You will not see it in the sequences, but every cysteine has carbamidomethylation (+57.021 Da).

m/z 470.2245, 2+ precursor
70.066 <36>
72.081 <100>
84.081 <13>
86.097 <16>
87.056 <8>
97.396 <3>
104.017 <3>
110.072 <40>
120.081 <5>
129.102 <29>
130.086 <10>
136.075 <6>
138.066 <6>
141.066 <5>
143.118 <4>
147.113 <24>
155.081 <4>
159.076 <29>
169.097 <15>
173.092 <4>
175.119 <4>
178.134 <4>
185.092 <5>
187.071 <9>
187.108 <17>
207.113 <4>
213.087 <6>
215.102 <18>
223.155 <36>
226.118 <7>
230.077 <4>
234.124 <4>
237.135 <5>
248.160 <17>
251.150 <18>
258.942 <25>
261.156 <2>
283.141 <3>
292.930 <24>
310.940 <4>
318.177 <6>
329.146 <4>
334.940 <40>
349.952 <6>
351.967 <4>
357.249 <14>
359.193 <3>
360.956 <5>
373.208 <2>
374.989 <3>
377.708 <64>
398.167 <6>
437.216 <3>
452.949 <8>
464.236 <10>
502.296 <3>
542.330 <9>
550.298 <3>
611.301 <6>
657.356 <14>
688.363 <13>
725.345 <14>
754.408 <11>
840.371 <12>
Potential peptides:
* VDNFSETK (near certain)
Modifications: none
Protein match: Failed axon connections protein (PLOB_00025530, A0ABN8NQE3)
Residues: 179-186
Taxon: Porites lobata
Peptide ends: one end was not made by the enzyme
Matched peaks: 147.113 (y1), 248.160 (y2), 464.236 (y4), 611.301 (y5), 725.345 (y6), 840.371 (y7), 215.102 (b2), 329.146 (b3), 129.102 (y1-H2O), 130.086 (y1-NH3), 359.193 (y3-H2O), 187.108 (a2), 72.081 (imm. V), 84.081 (imm. K-NH3), 87.056 (imm. N), 120.081 (imm. F)

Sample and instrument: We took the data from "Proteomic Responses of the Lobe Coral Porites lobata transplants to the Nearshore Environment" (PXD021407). Source species: Porites lobata. Reciprocal transplant experiment with lobe coral colonies from a polluted nearshore site and a less polluted offshore site, testing whether the populations are locally adapted. Fragments of three colonies per population were back- or cross-transplanted for 30 days (4 origin-by-site treatments) and the coral host proteome was compared. Conditions of this sample: material: coral fragment; extract: host S9 post-mitochondrial protein fraction, tryptic digest. The peptides come from proteins digested with trypsin. Precursors were fragmented using HCD; instrument: Q Exactive.